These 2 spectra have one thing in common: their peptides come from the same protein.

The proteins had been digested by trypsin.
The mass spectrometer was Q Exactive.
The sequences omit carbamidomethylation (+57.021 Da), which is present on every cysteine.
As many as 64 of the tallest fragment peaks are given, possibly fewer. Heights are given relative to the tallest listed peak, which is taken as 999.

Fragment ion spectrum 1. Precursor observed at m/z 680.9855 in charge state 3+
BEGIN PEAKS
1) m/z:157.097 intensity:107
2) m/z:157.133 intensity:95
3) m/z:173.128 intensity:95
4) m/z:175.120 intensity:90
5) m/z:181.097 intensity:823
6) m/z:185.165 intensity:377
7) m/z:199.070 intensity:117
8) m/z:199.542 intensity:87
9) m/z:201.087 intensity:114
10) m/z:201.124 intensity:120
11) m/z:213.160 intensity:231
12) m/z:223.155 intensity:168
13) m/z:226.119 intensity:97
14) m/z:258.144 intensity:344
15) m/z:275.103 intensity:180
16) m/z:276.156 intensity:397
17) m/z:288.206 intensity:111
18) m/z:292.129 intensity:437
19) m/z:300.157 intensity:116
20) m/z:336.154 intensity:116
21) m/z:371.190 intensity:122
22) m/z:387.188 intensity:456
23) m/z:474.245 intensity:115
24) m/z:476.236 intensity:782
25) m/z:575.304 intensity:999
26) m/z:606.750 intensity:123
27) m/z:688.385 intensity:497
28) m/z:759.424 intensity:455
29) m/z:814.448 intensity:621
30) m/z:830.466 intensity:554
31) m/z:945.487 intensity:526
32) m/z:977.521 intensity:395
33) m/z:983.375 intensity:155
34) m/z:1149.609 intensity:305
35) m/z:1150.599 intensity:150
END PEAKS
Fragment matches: 276.16 (y2), 476.24 (y4), 575.30 (y5), 688.39 (y6), 759.42 (y7), 830.47 (y8), 945.49 (y9), 292.13 (b2), 983.38 (b8), 258.14 (y2-H2O), 387.19 (y3-H2O), 275.10 (b2-NH3), 185.17 (internal IV-CO), 201.09 (internal AE), 213.16 (internal IV), 300.16 (internal LDA), 371.19 (internal LDAA)
Best match: YQDM[Oxidation]ADKDLDAAIVAEEK
Est. probability: 99%
Lower-ranked matches: none close

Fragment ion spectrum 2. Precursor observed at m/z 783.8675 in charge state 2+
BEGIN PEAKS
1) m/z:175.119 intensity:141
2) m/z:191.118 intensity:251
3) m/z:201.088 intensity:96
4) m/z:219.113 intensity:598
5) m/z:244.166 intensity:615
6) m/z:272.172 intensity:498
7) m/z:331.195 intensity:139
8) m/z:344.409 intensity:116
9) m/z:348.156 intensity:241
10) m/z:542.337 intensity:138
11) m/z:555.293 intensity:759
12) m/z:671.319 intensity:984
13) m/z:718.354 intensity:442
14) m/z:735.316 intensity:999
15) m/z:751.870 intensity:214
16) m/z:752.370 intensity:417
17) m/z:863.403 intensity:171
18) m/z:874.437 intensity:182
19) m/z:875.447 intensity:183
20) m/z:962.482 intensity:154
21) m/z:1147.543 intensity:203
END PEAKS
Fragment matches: 244.17 (y2), 331.20 (y3), 735.32 (y6), 219.11 (b2), 348.16 (b3), 671.32 (y6-CH4SO), 191.12 (a2), 751.87 (parent-CH4SO²⁺)
Best match: FAEENLKPM[Oxidation]CSPK
Est. probability: 99%
Lower-ranked matches: none close

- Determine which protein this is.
  Thioredoxin domain-containing protein (THAPSDRAFT_24932, B8CCU1, Thalassiosira pseudonana).

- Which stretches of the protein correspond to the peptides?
  FAEENLKPMCSPK (115-127), YQDMADKDLDAAIVAEEK (143-160).

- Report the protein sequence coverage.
  31/216 residues (14%).